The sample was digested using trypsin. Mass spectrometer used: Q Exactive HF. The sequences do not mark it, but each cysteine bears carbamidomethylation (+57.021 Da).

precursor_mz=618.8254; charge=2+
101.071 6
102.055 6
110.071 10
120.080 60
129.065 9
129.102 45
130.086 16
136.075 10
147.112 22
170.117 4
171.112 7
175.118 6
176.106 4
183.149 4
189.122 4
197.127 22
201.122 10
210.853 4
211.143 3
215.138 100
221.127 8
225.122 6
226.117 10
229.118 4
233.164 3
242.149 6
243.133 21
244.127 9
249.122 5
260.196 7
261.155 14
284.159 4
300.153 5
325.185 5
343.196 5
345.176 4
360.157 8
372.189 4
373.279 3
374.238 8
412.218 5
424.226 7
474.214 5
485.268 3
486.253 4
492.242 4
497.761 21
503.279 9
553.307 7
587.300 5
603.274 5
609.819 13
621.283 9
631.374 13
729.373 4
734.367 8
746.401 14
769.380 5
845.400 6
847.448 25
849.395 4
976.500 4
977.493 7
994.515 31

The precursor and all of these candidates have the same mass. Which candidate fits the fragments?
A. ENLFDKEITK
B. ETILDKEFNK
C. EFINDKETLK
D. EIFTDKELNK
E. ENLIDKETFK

D, i.e. EIFTDKELNK.

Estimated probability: 99%
Assigned peaks: 215.138 a2, 120.080 Imm-F, 129.102 y1-18, 994.515 y8, 847.448 y7, 147.112 y1, 497.761 y8^2, 243.133 b2, 130.086 y1-17, 746.401 y6, 261.155 y2, 609.819 prec-18^2, 631.374 y5, 244.127 y2-17, 503.279 y4, 734.367 b6, 221.127 int. FT-28, 374.238 y3, 977.493 y8-17, 424.226 y7^2, 102.055 a1, 845.400 b7-18, 225.122 b2-18, 474.214 int. TDKE, 249.122 int. FT, 976.500 b8, 372.189 b3-18, 729.373 y6-17, 345.176 int. TDK, 492.242 int. FTDK, 486.253 y4-17, 485.268 y4-18